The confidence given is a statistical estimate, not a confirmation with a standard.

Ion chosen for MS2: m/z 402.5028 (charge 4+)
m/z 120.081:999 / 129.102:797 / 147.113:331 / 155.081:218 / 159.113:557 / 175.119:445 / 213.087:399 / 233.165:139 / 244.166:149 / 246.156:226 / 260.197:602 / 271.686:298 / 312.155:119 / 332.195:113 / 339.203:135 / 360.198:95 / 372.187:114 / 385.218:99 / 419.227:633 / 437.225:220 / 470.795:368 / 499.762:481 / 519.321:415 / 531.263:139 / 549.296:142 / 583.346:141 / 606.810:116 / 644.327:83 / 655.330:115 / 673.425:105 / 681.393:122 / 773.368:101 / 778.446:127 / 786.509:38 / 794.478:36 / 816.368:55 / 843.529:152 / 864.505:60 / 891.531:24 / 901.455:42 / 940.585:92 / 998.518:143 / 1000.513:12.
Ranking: {"LKQSLPPGLAVKDLK": "secure"}
Mods: none; Precursor error: +0.2 ppm; Bonds covered: 7 of 14; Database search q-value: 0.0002; Taxon: Mus musculus; Precursor neutral mass: 1605.982 Da; Order taken from the database: L1-L5, A10-D13
Marked peaks:
m/z 120.081:999 ? / 129.102:797 y1-H2O / 147.113:331 y1 / 155.081:218 ? / 159.113:557 ? / 175.119:445 ? / 213.087:399 ? / 233.165:139 ? / 244.166:149 ? / 246.156:226 ? / 260.197:602 y2 / 271.686:298 ? / 312.155:119 ? / 332.195:113 ? / 339.203:135 int(PGLA) / 360.198:95 ? / 372.187:114 ? / 385.218:99 ? / 419.227:633 ? / 437.225:220 ? / 470.795:368 y9++ / 499.762:481 ? / 519.321:415 y10++ / 531.263:139 ? / 549.296:142 ? / 583.346:141 ? / 606.810:116 ? / 644.327:83 ? / 655.330:115 ? / 673.425:105 y6 / 681.393:122 ? / 773.368:101 ? / 778.446:127 ? / 786.509:38 y7 / 794.478:36 ? / 816.368:55 ? / 843.529:152 y8 / 864.505:60 ? / 891.531:24 ? / 901.455:42 ? / 940.585:92 y9 / 998.518:143 ? / 1000.513:12 ?.
Probably mixed in: LSVPDVPKEHFGQR (4+), giving y1 175.119, y3 360.198, y5 644.327, y6 773.368, y8 998.518

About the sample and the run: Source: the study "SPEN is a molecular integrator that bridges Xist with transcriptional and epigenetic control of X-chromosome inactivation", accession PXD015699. The biological source of the sample is Mus musculus. Sample details: material: nuclear extract; extract: GFP-trap immunoprecipitate. enzyme=trypsin. Instrument = Q Exactive HF-X; fragmentation = HCD.